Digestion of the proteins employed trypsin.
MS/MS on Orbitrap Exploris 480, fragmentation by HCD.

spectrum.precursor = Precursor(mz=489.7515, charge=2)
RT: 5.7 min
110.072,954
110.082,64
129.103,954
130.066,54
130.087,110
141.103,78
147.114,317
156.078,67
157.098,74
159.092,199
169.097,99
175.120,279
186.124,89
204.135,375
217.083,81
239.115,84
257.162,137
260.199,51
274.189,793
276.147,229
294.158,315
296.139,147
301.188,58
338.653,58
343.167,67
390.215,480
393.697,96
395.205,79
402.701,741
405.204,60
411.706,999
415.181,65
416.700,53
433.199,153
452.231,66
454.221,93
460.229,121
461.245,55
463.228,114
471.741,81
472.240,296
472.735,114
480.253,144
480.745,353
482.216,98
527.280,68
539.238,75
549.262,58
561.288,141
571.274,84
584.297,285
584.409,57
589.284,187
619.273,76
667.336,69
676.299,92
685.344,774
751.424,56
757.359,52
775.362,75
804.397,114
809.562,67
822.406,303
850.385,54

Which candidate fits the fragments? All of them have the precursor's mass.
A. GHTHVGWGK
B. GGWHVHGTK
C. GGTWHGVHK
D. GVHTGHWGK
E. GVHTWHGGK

Final answer: D, GVHTGHWGK.

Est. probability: 0.99
Peak annotations: {"y7^2": 411.706, "Imm-H": 110.072, "a2": 129.103, "y6": 685.344, "y7-H2O^2": 402.701, "y3": 390.215, "y2": 204.135, "precursor-H2O^2": 480.745, "y1": 147.114, "b3": 294.158, "y7": 822.406, "y5": 584.297, "b3-H2O": 276.147, "Imm-W": 159.092, "b6": 589.284, "internal HTGH": 433.199, "internal HTG": 296.139, "a6": 561.288, "y7-H2O": 804.397, "y1-NH3": 130.087, "internal TGHW": 482.216, "y2-H2O": 186.124, "internal HT": 239.115, "b6-H2O": 571.274, "b4": 395.205, "b7": 775.362, "b2": 157.098, "y6-H2O": 667.336, "y4": 527.280, "b5": 452.231, "y8^2": 461.245, "b8^2": 416.700, "b7-H2O": 757.359}